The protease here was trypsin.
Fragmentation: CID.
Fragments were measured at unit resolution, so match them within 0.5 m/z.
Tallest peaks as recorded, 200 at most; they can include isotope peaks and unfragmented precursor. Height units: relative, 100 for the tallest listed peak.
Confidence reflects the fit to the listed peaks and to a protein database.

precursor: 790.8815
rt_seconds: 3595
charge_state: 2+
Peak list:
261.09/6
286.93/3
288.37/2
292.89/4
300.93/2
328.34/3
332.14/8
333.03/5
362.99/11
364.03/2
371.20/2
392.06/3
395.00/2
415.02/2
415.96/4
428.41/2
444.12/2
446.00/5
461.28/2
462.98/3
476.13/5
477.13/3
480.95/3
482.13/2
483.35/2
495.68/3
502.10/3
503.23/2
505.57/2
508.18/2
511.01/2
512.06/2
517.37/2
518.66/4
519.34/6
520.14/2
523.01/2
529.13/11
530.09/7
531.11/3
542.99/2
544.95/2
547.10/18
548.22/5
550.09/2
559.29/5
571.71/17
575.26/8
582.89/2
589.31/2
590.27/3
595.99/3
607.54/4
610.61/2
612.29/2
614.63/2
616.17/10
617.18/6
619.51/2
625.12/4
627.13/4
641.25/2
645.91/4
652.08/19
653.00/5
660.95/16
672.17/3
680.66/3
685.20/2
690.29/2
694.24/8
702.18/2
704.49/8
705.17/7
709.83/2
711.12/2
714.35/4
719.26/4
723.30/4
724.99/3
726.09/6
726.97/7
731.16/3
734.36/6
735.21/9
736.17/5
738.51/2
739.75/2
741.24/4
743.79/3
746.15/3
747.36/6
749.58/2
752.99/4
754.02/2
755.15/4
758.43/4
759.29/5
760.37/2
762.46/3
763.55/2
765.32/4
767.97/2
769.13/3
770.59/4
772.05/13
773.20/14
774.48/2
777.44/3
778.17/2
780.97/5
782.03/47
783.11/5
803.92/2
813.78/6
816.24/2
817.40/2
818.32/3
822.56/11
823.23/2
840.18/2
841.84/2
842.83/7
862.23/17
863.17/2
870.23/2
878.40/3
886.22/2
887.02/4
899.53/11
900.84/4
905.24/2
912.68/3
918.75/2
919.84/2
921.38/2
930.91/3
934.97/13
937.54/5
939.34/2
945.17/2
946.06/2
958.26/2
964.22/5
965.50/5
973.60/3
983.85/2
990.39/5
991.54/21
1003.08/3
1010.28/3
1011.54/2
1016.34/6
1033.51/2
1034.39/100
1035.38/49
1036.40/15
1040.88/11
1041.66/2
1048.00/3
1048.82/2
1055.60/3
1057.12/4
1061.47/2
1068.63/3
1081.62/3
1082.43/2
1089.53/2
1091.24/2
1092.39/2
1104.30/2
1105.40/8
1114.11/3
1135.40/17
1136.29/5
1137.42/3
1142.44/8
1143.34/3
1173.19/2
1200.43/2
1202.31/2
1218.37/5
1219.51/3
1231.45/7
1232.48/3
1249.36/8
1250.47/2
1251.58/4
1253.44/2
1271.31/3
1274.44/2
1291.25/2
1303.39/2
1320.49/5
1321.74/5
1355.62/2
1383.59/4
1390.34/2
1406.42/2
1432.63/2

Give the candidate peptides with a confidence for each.
IFANTPDSGCVLGMR
Confidence: confident

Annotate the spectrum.
b(2) 261.09; b(3) 332.14; y(3) 362.99; y(3) isotope 364.03; y(4) 476.13; b(5)-H2O 529.13; b(5) 547.10; b(5) isotope 548.22; y(5) 575.26; a(6) 616.17; b(6)-NH3 627.13; y(13)++ 660.95; y(7) 735.21; y(7) isotope 736.17; b(7)-H2O 741.24; b(7) 759.29; b(7) isotope 760.37; p-H2O++ 782.03; y(8) 822.56; y(10)-H2O 1016.34; y(10) 1034.39; y(10) isotope 1035.38; b(11) 1105.40; y(11) 1135.40; y(11) isotope 1136.29; b(12)-H2O 1200.43; b(12) 1218.37; b(12) isotope 1219.51; y(12)-H2O 1231.45; y(12) 1249.36; y(12) isotope 1250.47; y(13) 1320.49